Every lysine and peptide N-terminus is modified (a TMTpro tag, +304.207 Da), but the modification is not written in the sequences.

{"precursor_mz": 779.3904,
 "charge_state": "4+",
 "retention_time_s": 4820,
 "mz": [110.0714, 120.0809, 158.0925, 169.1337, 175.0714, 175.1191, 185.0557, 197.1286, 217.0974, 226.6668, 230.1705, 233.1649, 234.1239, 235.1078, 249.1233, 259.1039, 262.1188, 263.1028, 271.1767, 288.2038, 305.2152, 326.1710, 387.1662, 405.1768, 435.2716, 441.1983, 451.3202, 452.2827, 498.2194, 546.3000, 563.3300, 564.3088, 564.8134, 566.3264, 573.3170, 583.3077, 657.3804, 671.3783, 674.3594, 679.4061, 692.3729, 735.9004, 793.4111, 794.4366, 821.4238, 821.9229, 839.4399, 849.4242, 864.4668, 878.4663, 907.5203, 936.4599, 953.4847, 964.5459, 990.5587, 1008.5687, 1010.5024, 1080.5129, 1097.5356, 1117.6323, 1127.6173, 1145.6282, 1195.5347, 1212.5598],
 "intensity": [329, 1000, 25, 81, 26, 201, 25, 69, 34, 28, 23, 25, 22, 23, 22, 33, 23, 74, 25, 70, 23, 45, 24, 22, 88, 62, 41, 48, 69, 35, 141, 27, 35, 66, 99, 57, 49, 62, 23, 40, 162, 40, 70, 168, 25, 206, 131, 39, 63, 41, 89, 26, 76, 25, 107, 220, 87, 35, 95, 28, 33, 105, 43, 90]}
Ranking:
- FNLDLTHPVEDGIFDSGNFEQFLR (0.99)
Molecular formula: C136[13C]7H209N33[15N]2O43 | Precursor error: -3.0 ppm | Bond coverage: 22 of 23 | Measured neutral mass: 3113.532 Da | Order not shown by the fragments: P8-V9
Annotated peaks:
  110.0714 imm(H)
  120.0809 imm(F)
  158.0925 y1-NH3
  169.1337 int. PV-CO
  175.1191 y1
  197.1286 int. PV
  234.1239 int. NF-CO
  235.1078 int. FD-CO
  259.1039 int. SGN
  262.1188 int. NF
  263.1028 int. FD
  271.1767 y2-NH3
  288.2038 y2
  305.2152 whole tag
  326.1710 int. PVE
  387.1662 int. FEQ-H2O
  405.1768 int. FEQ
  435.2716 y3
  441.1983 int. PVED
  452.2827 b1
  498.2194 int. PVEDG
  546.3000 y4-NH3
  563.3300 y4
  564.3088 b7-H2O 2+
  564.8134 b7-H2O 2+ M+1
  566.3264 b2
  573.3170 b7 2+
  671.3783 b9 2+
  674.3594 y5-H2O
  679.4061 b3
  692.3729 y5
  735.9004 b10 2+
  793.4111 b11 2+
  794.4366 b4
  821.4238 y6-H2O
  821.9229 b12 2+
  839.4399 y6
  878.4663 b13 2+
  907.5203 b5
  936.4599 y7-NH3
  953.4847 y7
  990.5587 b6-H2O
  1008.5687 b6
  1010.5024 y8
  1080.5129 y9-NH3
  1097.5356 y9
  1117.6323 a7
  1127.6173 b7-H2O
  1145.6282 b7
  1195.5347 y10-NH3
  1212.5598 y10

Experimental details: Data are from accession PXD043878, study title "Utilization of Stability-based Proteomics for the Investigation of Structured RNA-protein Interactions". organism=Homo sapiens. Recorded for this sample: strain: LNCaP; material: nuclear lysate. Enzyme used for proteolysis: trypsin. The peptide ions were fragmented by HCD; the mass spectrometer was Orbitrap Exploris 480.